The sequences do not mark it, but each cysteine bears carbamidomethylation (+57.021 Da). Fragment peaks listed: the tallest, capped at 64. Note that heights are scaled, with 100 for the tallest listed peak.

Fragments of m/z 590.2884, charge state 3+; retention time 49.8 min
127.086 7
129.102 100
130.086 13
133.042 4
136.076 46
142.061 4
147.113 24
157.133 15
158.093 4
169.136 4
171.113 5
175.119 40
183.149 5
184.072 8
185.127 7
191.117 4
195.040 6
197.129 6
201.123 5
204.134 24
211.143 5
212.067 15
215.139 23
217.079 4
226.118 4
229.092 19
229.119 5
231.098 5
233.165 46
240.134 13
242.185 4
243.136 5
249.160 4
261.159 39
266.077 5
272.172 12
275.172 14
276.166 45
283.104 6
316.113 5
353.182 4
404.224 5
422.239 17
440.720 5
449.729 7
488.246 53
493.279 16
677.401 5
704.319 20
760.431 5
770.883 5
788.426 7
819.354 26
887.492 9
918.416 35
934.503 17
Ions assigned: 147.113 (y1 +K), 204.134 (y2 +G), 275.172 (y3 +A), 422.239 (y4 +F), 493.279 (y5 +A), 677.401 (y7 +AL), 934.503 (y10 +EGA), 770.883 (y15++), 229.092 (b2 +NN), 129.102 (y1-H2O), 130.086 (y1-NH3), 788.426 (y9-NH3), 212.067 (b2-NH3), 283.104 (b3-NH3), 316.113 (internal-AED), 136.076 (Imm-Y)
Peptide candidates: {"NNAEDYKEGAALAFAGK": "near certain"}
Elemental formula: C77H117N21O27
Monoisotopic mass: 1767.8428 Da
Mass error: +0.3 ppm
Source protein: Inositol polyphosphate-related phosphatase domain-containing protein (DPMN_012934, A0A9D4N6F7)
Residues: 403-419
Organism: Dreissena polymorpha
Neutral mass: 1767.843 Da
Order not fixed by the main ion series: A3-K7, E8-A10, A11-L12

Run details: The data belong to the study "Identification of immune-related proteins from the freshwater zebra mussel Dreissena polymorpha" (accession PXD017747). Species: Dreissena polymorpha. The proteins underwent trypsin digestion. The mass spectrometer used for acquisition was Q Exactive HF.